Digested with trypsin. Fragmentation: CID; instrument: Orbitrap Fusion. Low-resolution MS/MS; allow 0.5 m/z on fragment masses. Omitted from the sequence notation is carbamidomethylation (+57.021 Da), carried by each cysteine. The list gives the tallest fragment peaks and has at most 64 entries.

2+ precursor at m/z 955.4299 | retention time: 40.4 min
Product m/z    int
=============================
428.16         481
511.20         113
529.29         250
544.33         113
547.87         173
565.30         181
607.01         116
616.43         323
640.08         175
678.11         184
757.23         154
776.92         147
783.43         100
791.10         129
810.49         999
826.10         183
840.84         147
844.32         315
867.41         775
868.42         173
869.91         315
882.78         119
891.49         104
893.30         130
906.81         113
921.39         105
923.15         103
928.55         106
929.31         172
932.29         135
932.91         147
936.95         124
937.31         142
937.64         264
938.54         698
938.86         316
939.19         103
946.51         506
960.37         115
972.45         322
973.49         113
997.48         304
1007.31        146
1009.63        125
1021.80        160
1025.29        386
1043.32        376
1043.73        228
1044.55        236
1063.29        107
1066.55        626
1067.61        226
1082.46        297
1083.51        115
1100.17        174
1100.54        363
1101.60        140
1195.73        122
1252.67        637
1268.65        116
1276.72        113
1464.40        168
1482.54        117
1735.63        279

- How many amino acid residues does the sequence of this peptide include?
  It has 23 residues.

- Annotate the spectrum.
  810.49: y8, 867.41: y9, 938.54: y10, 1252.67: y14, 1066.55: y12, 946.51: p-H2O^2, 428.16: y4, 1043.32: b14, 1100.54: b15, 616.43: y6, 972.45: b13, 844.32: b11, 869.91: y20^2, 1082.46: b15-H2O, 1735.63: b22, 529.29: y5 or b8, 1067.61: y12 M+1, 640.08: b9-H2O, 868.42: y9 M+1, 776.92: y18^2, 1101.60: b15 M+1, 1009.63: y11, 1195.73: y13, 1482.54: b19, 1083.51: b15-H2O M+1, 511.20: b8-H2O, 973.49: b13 M+1

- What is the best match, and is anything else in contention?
  GGGGEGGGEGEGAAGPPSTPGVR 0.99

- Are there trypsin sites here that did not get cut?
  Zero.

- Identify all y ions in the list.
  y4, y6, y8, y9, y10, y11, y12, y13, y14, y18 and y20.

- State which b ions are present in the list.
  b11, b13, b14, b15, b19 and b22.

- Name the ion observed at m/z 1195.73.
  The peak at m/z 1195.73 is the ion y13, which here means the last 13 residues (EGAAGPPSTPGVR), charge 1+.